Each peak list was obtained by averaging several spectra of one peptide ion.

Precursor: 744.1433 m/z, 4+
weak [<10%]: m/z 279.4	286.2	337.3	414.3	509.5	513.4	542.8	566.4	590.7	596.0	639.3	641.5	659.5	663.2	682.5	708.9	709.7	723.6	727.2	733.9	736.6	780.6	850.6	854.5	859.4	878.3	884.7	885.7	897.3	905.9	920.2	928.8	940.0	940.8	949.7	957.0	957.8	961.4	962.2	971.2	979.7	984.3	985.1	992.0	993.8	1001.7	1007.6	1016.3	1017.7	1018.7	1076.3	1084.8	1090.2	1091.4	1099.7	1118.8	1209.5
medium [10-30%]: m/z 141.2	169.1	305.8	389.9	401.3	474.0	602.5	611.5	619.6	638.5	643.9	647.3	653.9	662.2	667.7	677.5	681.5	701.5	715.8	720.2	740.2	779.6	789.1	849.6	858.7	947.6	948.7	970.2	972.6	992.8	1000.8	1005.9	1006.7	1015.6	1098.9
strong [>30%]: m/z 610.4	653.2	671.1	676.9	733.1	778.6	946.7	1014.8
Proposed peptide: REDRPAGGQGGPRPGPGAAATAPAPAPVAARP, high
Modified residues: none | Theoretical neutral mass: 2972.5441 Da | Cleavages seen: 12 of 31 | Stretches of unproven order: R1-E2, P5-A20, A29-P32
Peak annotations:
- 286.2: b2
- 305.8: y6(2+)
- 389.9: y8(2+)
- 401.3: b3
- 414.3: y4
- 474.0: y10(2+)
- 513.4: y5
- 610.4: y6
- 611.5: y6+i
- 619.6: b20(3+)
- 653.2: b21(3+)
- 676.9: b22(3+)
- 681.5: y7
- 682.5: y7+i
- 733.1: b24(3+)
- 778.6: y8
- 779.6: y8+i
- 789.1: b26(3+)
- 849.6: y9
- 850.6: y9+i
- 858.7: y29(3+)
- 946.7: y10
- 947.6: y10+i
- 970.2: b21-18(2+)
- 1014.8: b22(2+)
- 1017.7: y11
- 1018.7: y11+i
- 1098.9: b24(2+)
- 1118.8: y12
- 1209.5: y28(2+)

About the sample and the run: Derived from Zea mays. Frag. method: HCD. Expect fragment mass errors of up to 0.5 m/z.